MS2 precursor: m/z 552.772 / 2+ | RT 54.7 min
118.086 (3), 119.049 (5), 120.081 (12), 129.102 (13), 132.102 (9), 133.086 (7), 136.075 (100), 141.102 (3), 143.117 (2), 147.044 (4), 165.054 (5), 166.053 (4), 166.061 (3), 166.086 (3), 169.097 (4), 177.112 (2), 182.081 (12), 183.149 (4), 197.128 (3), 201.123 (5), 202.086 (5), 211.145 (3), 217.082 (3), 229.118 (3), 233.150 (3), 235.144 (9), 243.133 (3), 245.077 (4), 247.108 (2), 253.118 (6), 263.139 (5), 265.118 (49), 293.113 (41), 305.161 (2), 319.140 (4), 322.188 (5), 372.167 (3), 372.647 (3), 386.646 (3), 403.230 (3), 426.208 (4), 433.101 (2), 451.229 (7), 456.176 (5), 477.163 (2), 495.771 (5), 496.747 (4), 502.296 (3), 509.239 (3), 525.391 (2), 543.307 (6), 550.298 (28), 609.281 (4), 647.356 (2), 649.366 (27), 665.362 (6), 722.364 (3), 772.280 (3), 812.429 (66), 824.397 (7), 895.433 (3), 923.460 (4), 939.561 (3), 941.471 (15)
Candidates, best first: {"YEYVVERF": "almost certain, 99%"}
Mods: none
Chemical formula: C53H73N11O15
Calculated mass: 1103.5288 Da
Intensity explained: 67%
Bonds covered: 7 of 7
From protein: Terminal uridylyltransferase 4 (TUT4, Q5TAX3)
Location: 693-700
Taxon: Homo sapiens
Peak labels: 136.075 imm(Y); 812.429 y6; 265.118 a2; 293.113 b2; 550.298 y4; 649.366 y5; 941.471 y7; 120.081 imm(F); 235.144 int YV-28; 451.229 y3; 456.176 b3; 322.188 y2; 263.139 int YV; 201.123 int VE-28; 923.460 y7-18; 229.118 int VE; 166.086 y1; 305.161 y2-17

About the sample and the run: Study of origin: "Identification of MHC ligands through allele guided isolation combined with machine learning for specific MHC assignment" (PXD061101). Source organism: Homo sapiens. Sample conditions: strain: LP-1; material: cell line MHC class I immunopeptides; extract: 20% acetonitrile C18 elution. Measurement was carried out with no protease digestion. Recorded with HCD fragmentation (instrument: Q Exactive).